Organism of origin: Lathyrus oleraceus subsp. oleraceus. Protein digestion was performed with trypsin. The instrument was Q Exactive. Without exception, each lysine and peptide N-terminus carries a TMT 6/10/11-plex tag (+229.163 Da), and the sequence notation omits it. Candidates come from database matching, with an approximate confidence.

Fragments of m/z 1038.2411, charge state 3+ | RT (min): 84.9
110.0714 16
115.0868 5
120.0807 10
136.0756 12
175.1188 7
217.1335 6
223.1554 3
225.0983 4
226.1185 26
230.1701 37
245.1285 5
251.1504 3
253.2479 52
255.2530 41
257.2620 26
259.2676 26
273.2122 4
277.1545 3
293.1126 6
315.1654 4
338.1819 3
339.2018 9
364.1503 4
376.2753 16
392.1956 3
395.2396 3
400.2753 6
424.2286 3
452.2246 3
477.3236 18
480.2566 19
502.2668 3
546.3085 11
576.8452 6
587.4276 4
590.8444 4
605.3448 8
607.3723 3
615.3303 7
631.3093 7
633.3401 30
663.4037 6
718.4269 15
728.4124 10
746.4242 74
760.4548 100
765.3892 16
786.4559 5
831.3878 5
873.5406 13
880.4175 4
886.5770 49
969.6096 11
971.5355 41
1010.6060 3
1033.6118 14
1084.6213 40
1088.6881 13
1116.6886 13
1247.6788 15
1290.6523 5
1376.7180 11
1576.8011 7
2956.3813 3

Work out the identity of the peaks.
y1 +K: 376.2753
y2 +T: 477.3236
y3 +W: 663.4037
y4 +P: 760.4548
y5 +L: 873.5406
y6 +H: 1010.6060
b4: 546.3085
b5 +S: 633.3401
b6 +L: 746.4242
b8 +PQ: 971.5355
b9 +L: 1084.6213
b10 +Y: 1247.6788
b11 +E: 1376.7180
b13 +AE: 1576.8011
b5-H2O: 615.3303
b6-H2O: 728.4124
a1: 273.2122
a5: 605.3448
a6: 718.4269
internal HL-CO: 223.1554
internal SH: 225.0983
internal PQ: 226.1185
internal HL: 251.1504
internal LY: 277.1545
internal YE: 293.1126
internal LNS: 315.1654
internal SHL: 338.1819
internal LPQ: 339.2018
internal YEA: 364.1503
internal LNSH: 452.2246
internal PQLY: 502.2668
internal PQLYE: 631.3093
Imm-H: 110.0714
Imm-Y: 136.0756
cleaved tag: 230.1701

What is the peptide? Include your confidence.
AGTSSLPQLYEAEIVLNSHLPWTK (very high)